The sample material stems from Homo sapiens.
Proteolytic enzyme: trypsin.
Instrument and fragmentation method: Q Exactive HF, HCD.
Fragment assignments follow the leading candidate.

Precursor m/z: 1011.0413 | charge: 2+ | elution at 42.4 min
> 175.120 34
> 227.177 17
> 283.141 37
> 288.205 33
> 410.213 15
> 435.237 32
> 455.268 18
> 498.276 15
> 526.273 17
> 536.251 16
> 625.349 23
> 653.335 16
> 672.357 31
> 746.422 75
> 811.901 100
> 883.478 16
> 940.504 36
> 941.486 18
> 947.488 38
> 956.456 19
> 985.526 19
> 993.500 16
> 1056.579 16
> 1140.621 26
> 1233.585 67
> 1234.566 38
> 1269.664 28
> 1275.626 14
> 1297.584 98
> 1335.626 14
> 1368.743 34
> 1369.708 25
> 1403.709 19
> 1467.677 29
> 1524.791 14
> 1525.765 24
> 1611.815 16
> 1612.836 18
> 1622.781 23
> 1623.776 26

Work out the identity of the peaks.
y6 = 746.422, y18++ = 947.488, internal PGQ = 283.141, y8 = 940.504, y1 = 175.120, y12 = 1368.743, y3 = 435.237, y11 = 1269.664, y10 = 1140.621, b6-H2O = 536.251, b7 = 653.335, y7 = 883.478, b13 = 1275.626

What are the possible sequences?
[+27.9949]-VPGQSGVVESIGHPTLPYR
Confidence: very likely, 90%

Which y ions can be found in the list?
y1, y3, y6, y7, y8, y10, y11, y12 and y18.